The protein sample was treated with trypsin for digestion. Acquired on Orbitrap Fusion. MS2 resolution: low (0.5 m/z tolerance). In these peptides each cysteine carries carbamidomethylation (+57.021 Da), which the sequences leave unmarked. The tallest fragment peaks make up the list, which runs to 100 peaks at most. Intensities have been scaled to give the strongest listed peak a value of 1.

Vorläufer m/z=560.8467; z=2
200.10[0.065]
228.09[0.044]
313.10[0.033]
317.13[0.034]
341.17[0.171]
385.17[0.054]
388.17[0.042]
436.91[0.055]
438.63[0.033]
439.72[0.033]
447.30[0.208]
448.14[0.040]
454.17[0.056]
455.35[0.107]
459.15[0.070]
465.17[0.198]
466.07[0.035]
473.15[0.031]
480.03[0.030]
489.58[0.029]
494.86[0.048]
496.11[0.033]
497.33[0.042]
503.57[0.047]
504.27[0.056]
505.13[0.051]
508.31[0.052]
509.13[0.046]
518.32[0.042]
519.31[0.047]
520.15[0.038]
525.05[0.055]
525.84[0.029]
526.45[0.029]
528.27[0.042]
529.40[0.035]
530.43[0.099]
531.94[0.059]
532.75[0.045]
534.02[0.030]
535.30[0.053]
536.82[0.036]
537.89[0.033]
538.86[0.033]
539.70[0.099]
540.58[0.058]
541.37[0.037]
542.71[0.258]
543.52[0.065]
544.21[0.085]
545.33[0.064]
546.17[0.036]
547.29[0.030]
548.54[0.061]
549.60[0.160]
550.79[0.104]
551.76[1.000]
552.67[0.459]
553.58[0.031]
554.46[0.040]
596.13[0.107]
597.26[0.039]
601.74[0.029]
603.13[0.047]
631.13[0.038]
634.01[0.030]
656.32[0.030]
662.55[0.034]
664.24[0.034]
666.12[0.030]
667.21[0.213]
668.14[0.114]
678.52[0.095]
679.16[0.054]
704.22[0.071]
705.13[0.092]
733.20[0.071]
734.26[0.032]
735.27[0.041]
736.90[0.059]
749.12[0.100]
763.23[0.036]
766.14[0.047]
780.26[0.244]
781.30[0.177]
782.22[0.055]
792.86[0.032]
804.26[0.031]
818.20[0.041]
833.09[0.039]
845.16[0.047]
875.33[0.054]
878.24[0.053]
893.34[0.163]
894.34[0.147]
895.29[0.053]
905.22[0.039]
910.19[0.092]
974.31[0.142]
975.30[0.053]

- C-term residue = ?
  K = lysine.

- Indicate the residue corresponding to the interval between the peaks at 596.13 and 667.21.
  The separation is 71.08, consistent with alanine (A) at residue mass 71.04.

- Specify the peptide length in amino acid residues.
  Residues: 11.

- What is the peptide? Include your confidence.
  NLLLAHAAAVK - 99%

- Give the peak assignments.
  313.10 is a3, 341.17 is b3, 388.17 is y4, 447.30 is y9^2+, 454.17 is b4, 459.15 is y5, 551.76 is precursor-H2O^2+, 596.13 is y6, 597.26 is y6 isotope, 667.21 is y7, 668.14 is y7 isotope, 733.20 is b7, 734.26 is b7 isotope, 763.23 is y8-NH3, 780.26 is y8, 804.26 is b8, 875.33 is b9, 893.34 is y9, 974.31 is b10, 975.30 is b10 isotope